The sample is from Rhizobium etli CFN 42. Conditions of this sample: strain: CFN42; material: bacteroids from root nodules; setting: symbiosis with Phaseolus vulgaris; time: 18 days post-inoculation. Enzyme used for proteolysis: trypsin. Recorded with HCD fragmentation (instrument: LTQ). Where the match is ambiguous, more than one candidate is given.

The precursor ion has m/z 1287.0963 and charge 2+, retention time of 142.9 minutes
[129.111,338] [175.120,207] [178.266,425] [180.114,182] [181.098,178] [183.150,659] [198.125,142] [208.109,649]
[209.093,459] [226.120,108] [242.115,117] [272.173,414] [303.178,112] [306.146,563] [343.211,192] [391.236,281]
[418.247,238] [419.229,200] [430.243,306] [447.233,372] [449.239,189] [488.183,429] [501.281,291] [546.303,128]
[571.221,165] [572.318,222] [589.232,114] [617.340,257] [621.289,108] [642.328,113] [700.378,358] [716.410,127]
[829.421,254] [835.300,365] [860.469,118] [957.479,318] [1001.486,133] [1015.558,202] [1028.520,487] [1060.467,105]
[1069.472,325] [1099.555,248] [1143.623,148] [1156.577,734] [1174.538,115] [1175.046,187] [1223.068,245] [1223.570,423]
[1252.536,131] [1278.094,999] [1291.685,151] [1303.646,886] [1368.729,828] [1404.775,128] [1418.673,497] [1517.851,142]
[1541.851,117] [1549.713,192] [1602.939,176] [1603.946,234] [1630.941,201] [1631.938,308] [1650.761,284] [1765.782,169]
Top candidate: QPPLPSGMDTMDFGAAQEQAASAPR, 0.99
Modifications: none
Calculated mass: 2572.1686 Da
Intensity explained: 63%
Backbone bonds with an ion: 20 of 24
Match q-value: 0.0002
Source protein: Monophenol monooxygenase protein (RHE_PD00076, Q8KIL0)
Precursor neutral mass: 2572.178 Da
Order not shown by the fragments: P3-L4, P5-M8
Assignments: y1 at 175.120, y2 at 272.173, y3 at 343.211, y4 at 430.243, y5 at 501.281, y6 at 572.318, y7 at 700.378, y8 at 829.421, y9 at 957.479, y10 at 1028.520, y11 at 1099.555, y12 at 1156.577, y13 at 1303.646, y14 at 1418.673, y15 at 1549.713, y16 at 1650.761, y17 at 1765.782, y21²⁺ at 1069.472, y23²⁺ at 1174.538, y24²⁺ at 1223.068, b2 at 226.120, y21-H2O²⁺ at 1060.467, b2-H2O at 208.109, b2-NH3 at 209.093, b3-NH3 at 306.146, b4-H2O at 418.247, b4-NH3 at 419.229, b12-H2O at 1252.536, a2 at 198.125, precursor-H2O²⁺ at 1278.094, internal-PSG at 242.115, internal-PSGMD at 488.183, internal-PSGMDT at 589.232, y23²⁺+i at 1175.046, y24²⁺+i at 1223.570